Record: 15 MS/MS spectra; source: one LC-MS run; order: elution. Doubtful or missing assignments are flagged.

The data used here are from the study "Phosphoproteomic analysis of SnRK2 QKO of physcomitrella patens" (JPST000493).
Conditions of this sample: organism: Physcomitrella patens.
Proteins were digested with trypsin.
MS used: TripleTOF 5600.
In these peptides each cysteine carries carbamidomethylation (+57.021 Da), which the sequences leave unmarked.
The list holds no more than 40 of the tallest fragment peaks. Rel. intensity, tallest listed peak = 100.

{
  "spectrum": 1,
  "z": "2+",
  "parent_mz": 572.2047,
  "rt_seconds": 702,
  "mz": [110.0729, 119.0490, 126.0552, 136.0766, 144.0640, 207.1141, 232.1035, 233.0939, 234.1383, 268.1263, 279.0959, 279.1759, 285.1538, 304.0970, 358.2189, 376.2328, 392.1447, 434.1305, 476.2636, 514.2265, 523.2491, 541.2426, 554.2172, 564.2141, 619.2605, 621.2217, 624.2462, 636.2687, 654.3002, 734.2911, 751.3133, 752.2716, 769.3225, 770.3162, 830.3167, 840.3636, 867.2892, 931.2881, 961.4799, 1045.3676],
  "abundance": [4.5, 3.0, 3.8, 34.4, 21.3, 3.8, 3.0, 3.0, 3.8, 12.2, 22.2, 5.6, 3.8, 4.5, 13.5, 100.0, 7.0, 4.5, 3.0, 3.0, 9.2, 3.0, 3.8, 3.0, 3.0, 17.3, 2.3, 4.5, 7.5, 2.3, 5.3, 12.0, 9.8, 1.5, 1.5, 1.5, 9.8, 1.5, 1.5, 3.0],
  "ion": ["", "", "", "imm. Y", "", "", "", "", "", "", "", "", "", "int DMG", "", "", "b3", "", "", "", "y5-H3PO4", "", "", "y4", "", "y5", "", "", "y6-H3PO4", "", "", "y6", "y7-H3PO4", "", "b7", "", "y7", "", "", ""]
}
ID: (+42.01)-AYDMGYSS(+79.97)K - medium, 75%; alternatively (+42.01)-AYDMGYS(+79.97)SK - very low, 25%

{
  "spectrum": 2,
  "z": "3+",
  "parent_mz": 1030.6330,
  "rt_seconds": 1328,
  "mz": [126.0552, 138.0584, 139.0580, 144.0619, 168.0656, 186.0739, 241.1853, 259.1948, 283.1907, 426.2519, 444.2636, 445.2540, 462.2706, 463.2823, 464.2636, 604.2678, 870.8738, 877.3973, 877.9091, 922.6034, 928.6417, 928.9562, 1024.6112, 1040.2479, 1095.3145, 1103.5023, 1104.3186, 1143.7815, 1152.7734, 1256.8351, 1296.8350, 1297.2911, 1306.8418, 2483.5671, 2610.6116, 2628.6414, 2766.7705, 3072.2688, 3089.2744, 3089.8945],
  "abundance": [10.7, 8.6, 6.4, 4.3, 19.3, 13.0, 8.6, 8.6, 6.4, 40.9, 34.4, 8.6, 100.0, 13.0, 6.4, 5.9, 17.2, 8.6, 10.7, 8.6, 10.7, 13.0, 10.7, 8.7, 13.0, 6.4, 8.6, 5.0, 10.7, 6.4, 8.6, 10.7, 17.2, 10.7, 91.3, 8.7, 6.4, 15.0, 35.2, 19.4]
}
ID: not identified

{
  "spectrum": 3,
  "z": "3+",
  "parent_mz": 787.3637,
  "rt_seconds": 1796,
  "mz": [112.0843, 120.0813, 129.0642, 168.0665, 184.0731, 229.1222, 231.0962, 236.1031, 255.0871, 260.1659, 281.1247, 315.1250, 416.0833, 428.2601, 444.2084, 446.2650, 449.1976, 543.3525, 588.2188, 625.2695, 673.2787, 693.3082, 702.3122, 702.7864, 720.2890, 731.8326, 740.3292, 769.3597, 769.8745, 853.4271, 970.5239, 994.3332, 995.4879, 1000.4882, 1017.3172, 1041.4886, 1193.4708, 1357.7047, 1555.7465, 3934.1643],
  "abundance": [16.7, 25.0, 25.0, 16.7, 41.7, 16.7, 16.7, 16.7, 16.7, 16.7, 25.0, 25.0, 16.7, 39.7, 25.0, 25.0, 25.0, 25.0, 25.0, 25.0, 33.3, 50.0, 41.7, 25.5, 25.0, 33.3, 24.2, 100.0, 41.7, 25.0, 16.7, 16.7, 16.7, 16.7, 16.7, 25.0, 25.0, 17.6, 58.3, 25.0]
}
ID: no peptide assigned

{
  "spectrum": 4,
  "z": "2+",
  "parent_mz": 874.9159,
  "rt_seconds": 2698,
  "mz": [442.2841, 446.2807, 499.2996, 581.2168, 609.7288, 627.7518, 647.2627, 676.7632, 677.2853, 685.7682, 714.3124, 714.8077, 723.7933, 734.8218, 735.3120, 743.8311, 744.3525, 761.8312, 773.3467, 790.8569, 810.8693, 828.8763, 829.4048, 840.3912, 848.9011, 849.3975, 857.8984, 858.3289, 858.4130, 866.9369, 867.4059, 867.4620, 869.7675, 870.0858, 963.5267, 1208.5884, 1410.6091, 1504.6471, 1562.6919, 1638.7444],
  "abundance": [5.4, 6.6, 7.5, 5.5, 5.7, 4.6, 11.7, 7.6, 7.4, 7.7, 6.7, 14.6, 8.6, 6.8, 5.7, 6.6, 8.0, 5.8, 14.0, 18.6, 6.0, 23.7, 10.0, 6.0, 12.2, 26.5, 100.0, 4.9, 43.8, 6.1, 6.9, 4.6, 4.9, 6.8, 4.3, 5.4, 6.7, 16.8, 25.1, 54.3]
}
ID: unknown

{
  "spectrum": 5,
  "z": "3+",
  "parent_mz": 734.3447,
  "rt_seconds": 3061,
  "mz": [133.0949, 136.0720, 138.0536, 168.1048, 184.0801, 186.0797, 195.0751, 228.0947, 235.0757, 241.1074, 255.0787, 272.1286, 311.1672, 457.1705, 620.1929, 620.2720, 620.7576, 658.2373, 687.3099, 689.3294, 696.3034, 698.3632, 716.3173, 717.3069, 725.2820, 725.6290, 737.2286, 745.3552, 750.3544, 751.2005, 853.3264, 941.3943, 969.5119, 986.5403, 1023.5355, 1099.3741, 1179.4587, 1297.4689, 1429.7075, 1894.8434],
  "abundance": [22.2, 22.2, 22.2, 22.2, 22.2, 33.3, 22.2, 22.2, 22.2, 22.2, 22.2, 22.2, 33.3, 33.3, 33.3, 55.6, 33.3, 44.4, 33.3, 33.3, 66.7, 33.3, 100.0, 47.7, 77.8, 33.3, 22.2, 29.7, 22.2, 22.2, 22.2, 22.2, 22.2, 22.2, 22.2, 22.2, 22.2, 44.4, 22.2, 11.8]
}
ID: unassigned

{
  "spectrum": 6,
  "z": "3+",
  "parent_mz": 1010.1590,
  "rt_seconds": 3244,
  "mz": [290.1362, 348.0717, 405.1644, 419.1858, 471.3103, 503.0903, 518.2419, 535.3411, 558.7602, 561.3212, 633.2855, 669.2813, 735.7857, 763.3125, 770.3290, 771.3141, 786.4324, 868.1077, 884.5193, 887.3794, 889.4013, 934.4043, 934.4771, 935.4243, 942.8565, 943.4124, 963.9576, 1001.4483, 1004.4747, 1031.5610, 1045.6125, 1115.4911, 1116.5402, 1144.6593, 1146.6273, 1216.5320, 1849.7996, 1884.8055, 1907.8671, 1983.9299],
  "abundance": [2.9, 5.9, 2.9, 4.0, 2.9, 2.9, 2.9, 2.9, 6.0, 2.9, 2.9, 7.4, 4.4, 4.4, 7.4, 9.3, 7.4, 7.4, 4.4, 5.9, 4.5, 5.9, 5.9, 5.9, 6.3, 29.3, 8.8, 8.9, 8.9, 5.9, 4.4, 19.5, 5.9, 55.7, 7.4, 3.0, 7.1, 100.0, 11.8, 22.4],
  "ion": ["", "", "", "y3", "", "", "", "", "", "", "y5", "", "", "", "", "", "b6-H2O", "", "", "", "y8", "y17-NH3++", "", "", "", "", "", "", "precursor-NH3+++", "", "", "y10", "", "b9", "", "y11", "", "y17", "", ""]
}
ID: FLPLFWQLVPPSEEETPEANADVEDR - low, 60%

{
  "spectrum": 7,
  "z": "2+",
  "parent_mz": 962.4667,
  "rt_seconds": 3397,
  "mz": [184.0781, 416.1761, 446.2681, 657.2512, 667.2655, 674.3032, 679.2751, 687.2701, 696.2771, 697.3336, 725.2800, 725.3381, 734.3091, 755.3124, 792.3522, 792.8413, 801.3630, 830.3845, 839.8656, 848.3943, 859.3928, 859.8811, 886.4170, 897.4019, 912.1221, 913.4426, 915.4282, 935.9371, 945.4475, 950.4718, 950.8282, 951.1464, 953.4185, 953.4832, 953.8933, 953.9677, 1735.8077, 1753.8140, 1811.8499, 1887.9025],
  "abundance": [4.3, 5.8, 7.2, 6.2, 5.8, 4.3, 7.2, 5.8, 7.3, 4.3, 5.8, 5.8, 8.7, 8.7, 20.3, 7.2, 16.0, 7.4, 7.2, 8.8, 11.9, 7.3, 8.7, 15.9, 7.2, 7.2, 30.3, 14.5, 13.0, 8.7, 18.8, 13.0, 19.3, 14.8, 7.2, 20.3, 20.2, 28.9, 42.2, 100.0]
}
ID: unassigned

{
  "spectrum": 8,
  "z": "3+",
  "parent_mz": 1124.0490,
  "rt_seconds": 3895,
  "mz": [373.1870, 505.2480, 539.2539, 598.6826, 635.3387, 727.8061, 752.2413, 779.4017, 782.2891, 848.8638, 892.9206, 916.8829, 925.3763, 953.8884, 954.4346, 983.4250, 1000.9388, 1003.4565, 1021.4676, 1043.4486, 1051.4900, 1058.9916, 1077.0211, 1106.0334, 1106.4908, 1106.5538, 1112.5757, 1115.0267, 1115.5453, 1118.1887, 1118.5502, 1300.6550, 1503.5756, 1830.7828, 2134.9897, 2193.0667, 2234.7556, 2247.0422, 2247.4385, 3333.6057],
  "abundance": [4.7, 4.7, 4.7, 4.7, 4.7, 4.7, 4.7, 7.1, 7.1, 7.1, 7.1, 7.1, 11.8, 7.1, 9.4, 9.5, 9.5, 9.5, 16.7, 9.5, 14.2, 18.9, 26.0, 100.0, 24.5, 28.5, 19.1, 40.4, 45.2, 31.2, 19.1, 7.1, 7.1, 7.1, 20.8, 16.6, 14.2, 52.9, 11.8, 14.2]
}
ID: unknown

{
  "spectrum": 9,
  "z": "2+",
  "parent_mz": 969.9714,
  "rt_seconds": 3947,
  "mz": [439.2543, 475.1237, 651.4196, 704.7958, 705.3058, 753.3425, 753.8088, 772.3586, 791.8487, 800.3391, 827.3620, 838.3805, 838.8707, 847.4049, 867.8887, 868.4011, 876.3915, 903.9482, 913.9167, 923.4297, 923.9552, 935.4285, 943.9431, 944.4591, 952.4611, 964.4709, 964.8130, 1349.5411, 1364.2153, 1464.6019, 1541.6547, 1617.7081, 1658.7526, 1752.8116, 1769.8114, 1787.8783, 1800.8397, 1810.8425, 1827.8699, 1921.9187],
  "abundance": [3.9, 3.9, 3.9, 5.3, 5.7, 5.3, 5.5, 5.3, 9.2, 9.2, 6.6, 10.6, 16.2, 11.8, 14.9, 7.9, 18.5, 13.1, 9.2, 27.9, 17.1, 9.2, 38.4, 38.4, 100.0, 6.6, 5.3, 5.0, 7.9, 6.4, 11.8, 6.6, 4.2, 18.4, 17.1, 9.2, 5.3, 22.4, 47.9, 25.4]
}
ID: unassigned

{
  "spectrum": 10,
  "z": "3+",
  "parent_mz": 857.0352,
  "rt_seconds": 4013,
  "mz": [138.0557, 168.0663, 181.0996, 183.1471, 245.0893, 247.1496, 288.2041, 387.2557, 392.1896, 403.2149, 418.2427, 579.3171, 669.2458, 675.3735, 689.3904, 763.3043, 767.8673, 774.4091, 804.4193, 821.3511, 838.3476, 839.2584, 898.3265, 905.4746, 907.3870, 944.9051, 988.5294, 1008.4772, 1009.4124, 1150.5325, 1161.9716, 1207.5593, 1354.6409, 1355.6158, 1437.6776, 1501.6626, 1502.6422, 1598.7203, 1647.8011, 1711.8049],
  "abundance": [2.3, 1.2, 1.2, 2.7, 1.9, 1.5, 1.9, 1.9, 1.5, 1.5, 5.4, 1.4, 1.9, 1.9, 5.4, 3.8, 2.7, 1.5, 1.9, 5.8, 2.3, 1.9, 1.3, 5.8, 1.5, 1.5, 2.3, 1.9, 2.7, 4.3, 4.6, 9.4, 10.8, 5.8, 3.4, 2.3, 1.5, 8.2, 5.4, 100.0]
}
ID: none found

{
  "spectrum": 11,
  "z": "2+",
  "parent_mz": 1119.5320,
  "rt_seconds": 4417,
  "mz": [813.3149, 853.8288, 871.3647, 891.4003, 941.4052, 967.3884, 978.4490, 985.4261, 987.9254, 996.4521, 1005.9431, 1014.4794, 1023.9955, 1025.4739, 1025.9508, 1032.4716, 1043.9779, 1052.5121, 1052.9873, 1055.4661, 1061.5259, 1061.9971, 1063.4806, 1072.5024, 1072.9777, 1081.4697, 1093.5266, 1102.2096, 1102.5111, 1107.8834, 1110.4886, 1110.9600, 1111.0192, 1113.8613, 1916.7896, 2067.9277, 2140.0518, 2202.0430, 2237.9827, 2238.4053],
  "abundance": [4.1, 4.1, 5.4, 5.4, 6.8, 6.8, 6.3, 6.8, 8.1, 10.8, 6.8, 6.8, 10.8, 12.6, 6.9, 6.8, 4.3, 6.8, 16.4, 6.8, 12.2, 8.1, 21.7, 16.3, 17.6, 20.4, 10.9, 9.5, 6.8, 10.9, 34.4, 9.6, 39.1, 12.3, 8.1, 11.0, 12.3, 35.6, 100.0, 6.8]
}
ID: none found

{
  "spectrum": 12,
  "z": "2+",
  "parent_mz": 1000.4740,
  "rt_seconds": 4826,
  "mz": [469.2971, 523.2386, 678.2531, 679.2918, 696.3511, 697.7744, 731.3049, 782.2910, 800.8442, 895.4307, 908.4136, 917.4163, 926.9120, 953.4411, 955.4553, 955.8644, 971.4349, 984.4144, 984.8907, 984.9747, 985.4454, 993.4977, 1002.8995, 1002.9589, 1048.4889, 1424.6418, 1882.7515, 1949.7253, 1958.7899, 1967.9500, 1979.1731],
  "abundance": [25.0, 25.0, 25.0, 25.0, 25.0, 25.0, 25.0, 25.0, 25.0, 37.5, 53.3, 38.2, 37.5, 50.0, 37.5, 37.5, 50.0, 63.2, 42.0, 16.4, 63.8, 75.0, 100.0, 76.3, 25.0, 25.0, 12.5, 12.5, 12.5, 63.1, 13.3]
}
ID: none found

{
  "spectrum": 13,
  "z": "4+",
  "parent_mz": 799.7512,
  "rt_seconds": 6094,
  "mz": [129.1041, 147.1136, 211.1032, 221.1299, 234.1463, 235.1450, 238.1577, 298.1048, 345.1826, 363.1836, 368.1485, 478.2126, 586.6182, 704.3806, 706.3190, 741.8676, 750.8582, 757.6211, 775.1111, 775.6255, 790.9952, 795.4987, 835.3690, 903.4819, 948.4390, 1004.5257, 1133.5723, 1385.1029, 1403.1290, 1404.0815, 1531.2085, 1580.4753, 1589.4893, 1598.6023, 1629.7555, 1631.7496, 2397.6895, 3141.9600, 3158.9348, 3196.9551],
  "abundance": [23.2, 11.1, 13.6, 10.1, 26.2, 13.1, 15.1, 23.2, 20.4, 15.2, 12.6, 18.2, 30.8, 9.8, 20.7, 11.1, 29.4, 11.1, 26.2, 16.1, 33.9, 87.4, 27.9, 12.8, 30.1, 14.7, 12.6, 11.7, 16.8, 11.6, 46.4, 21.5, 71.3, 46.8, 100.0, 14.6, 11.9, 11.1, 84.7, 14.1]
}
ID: none found

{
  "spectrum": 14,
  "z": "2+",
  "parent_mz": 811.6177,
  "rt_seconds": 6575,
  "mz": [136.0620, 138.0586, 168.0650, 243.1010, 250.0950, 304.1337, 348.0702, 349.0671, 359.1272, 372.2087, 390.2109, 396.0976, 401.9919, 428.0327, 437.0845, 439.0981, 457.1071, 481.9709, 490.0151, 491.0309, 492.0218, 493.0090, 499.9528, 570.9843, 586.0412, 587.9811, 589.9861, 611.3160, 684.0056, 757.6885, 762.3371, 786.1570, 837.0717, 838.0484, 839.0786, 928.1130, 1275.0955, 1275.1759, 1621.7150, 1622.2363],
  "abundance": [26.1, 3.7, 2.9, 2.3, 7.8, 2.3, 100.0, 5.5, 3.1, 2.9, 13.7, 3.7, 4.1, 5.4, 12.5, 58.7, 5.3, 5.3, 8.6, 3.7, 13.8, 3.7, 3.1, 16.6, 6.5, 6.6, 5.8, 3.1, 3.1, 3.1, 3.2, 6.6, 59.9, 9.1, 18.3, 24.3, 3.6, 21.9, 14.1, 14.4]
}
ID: no confident match

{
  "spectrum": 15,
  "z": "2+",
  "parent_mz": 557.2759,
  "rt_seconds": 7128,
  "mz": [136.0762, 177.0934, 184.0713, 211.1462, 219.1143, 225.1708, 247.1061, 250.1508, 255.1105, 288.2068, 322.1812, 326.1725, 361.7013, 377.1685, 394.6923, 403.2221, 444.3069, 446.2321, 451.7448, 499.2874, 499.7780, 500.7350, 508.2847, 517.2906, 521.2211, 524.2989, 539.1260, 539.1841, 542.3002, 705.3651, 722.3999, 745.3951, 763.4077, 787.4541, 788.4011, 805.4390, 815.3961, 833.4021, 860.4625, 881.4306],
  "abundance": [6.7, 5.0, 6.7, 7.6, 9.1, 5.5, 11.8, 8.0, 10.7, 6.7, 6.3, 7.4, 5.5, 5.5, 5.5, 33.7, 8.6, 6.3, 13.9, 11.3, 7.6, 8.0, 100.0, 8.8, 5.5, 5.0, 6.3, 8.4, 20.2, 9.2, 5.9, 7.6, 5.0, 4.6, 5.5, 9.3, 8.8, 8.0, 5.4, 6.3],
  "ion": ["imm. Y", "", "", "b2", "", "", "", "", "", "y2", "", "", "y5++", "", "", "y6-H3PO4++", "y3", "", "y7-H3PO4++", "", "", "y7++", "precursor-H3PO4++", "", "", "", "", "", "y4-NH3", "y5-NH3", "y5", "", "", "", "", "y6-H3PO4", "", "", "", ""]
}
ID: LPT(+79.97)YDRLR - medium, 80%